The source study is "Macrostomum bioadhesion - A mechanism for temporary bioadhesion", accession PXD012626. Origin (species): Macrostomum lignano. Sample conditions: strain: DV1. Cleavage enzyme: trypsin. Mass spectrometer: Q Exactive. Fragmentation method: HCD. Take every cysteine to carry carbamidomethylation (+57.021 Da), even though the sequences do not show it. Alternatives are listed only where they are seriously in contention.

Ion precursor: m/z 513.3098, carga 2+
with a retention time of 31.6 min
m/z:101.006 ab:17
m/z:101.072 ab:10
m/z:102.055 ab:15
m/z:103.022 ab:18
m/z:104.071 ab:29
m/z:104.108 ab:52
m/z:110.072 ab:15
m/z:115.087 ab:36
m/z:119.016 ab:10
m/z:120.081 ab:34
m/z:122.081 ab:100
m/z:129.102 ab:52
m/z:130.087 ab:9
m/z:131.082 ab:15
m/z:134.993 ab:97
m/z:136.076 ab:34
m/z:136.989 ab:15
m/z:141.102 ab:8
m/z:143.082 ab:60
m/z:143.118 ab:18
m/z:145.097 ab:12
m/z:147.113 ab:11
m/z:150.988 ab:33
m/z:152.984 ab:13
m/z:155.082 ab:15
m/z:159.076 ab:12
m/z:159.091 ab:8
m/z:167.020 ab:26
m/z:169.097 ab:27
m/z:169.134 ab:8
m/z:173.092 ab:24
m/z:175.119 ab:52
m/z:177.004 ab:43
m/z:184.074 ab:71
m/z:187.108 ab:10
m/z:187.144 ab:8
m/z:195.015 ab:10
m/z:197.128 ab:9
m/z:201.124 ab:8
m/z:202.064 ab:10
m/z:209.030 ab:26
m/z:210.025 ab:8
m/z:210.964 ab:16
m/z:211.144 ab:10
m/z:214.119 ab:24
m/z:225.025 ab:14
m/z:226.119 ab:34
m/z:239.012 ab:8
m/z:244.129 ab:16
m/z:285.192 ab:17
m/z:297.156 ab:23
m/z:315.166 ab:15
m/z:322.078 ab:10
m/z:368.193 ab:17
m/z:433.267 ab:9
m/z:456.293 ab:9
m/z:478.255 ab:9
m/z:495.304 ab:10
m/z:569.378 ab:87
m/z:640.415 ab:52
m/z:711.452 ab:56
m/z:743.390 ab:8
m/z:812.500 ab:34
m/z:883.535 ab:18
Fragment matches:
ion	m/z
y1 +R	175.119
y5	569.378
y5^2	285.192
y6 +A	640.415
y7 +A	711.452
y8 +T	812.500
y9 +A	883.535
b2 +AA	143.082
b3 +A	214.119
b4 +T	315.166
y9-H2O^2	433.267
b4-H2O	297.156
b5-H2O	368.193
a2	115.087
internal AAT-H2O	226.119
internal AAT	244.129
Sequence: AAATAAPLLAR (99%)
PTMs: none
Monoisotopic mass: 1024.6029 Da
Precursor error: +2.1 ppm
Residues the ladder does not order: P7-A10